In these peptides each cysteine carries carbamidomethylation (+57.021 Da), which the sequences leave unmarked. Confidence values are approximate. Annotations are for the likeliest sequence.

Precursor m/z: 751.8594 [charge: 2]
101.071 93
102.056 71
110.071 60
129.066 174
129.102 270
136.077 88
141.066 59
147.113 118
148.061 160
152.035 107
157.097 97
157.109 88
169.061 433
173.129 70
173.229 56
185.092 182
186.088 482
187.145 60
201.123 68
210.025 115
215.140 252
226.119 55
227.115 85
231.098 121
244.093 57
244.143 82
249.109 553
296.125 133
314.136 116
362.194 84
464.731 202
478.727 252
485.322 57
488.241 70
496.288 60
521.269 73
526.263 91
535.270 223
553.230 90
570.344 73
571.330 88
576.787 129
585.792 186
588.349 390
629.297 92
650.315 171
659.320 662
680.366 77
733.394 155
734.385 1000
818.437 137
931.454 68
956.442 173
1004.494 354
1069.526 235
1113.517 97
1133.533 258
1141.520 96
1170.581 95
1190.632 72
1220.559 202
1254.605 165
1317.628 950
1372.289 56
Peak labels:
| m/z | ion |
|---|---|
| 148.061 | y1 |
| 249.109 | y2 |
| 362.194 | y3 |
| 818.437 | y7 |
| 1004.494 | y9 |
| 1133.533 | y10 |
| 1220.559 | y11 |
| 1317.628 | y12 |
| 659.320 | y12^2+ |
| 186.088 | b2 |
| 1141.520 | b11 |
| 1254.605 | b12 |
| 231.098 | y2-H2O |
| 650.315 | y12-H2O^2+ |
| 169.061 | b2-NH3 |
| 157.097 | int. PS-CO |
| 185.092 | int. PS |
| 187.145 | int. LT-CO |
| 215.140 | int. LT |
| 226.119 | int. QP |
| 244.143 | int. SR |
| 296.125 | int. PSE-H2O |
| 314.136 | int. PSE |
| 101.071 | imm. Q |
| 102.056 | imm. E |
Putative IDs:
- GQPSEGESRNVLTE 0.99
Molecular formula: C60H99N19O26; Theoretical neutral mass: 1501.7009 Da; Error: +2.2 ppm; Backbone bonds with an ion: 8 of 13; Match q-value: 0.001; Peptide ends: one end was not made by the enzyme

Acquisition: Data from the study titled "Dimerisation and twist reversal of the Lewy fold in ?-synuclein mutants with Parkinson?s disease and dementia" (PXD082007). Organism: Homo sapiens. The digesting enzyme was trypsin. Fragmentation method: HCD.